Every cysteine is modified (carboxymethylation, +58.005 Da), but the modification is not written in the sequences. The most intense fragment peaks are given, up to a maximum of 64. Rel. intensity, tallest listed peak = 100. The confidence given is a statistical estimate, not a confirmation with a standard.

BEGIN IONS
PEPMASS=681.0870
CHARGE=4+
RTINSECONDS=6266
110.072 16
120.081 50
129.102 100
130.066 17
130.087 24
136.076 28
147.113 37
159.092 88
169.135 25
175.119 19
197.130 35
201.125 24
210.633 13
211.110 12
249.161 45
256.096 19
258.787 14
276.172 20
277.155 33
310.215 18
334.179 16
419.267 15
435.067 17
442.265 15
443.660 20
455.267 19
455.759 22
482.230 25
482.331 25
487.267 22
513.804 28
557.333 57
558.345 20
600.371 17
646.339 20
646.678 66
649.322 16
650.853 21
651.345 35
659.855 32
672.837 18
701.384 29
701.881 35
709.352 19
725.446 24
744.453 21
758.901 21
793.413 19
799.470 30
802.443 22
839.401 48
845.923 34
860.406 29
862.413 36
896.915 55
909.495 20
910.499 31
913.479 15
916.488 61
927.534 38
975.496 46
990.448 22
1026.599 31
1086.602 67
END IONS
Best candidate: FKPVIGTWDCDTCLVQNKPEAIK (0.99)
Theoretical neutral mass: 2720.3190 Da
Error: -0.0 ppm
Matched intensity: 44%
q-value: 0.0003
Observed mass: 2720.319 Da
Order taken from the database: F1-K2, P3-W8, C13-L14, N17-K18, P19-I22
Identified fragments: 147.113: y1 | 557.333: y5 | 799.470: y7 | 927.534: y8 | 1026.599: y9 | 513.804: y9++ | 650.853: y11++ | 701.384: y12++ | 758.901: y13++ | 839.401: y14++ | 896.915: y15++ | 276.172: b2 | 129.102: y1-H2O | 130.087: y1-NH3 | 442.265: y4-H2O | 910.499: y8-NH3 | 455.759: y8-NH3++ | 455.267: b4-NH3 | 725.446: b7-H2O | 310.215: int(PVI) | 120.081: Imm-F | 159.092: Imm-W | 701.881: y12++ 13C
Further peaks fit a co-eluting peptide: YLGINSDGLVVGR (2+), giving 175.119: y1 | 277.155: b2 | 334.179: b3 | 802.443: y8 | 916.488: y9 | 1086.602: y11

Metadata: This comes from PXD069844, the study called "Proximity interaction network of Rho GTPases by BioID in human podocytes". Sample from Homo sapiens. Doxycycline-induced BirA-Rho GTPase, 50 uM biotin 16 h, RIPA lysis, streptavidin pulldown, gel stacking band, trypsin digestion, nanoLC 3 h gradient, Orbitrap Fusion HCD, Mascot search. Recorded for this sample: material: immortalized podocytes, streptavidin pulldown; treatment: BioID bait Cdc42; genotype: wild type. Digestion of the proteins employed trypsin. Analysis was carried out on Orbitrap Fusion.